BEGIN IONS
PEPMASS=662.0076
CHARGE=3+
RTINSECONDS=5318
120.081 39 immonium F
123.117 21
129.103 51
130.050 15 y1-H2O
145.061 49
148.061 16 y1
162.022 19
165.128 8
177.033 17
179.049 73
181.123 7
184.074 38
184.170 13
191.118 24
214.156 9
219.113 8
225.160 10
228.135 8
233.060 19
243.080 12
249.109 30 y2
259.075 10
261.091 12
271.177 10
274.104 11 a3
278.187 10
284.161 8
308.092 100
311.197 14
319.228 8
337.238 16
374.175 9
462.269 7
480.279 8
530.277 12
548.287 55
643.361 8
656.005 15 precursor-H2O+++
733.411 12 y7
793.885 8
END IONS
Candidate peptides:
  EGDNKMVTTFKGIKSVTE (prob. 60%)

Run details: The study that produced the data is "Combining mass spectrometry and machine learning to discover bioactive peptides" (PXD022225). Sample from Mus musculus. The sample: material: liver; strain: C57BL/KS; genotype: Lepr db/+; health: lean control; time: age 15 weeks. No protease was used to prepare these peptides. Fragmentation used: HCD.